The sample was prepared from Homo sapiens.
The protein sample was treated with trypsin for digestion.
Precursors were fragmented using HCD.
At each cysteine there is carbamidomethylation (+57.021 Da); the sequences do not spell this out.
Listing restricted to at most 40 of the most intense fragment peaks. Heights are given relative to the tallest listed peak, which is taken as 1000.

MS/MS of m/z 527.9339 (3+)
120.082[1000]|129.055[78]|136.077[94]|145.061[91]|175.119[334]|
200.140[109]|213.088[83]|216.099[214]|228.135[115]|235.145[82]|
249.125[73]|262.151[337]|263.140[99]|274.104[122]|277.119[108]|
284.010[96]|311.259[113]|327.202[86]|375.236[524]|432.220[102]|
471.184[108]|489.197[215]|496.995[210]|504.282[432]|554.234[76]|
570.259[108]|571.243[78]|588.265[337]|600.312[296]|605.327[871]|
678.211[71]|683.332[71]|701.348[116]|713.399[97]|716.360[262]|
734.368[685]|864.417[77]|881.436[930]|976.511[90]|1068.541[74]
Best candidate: SGESQVLFETEISR (almost certain)
Modified residues: none
Calculated mass: 1580.7682 Da
Precursor mass error: +7.4 ppm
Explained intensity: 82%
Bond coverage: 11 of 13
Protein match: Heat shock 70 kDa protein 13 (HSPA13, P48723)
Organism: Homo sapiens
Fragment annotation: imm(F) at 120.08, b(2) at 145.06, y(1) at 175.12, internal-QV-CO at 200.14, internal-SQ at 216.10, internal-QV at 228.14, internal-FE-CO at 249.13, y(2) at 262.15, b(3) at 274.10, internal-FE at 277.12, y(3) at 375.24, y(7)-H2O^2 at 432.22, b(5)-H2O at 471.18, b(5) at 489.20, y(4) at 504.28, b(6)-H2O at 570.26, b(6) at 588.27, y(5) at 605.33, b(7)-H2O at 683.33, b(7) at 701.35, y(6)-H2O at 716.36, y(6) at 734.37, y(7)-NH3 at 864.42, y(7) at 881.44, y(8)-H2O at 976.51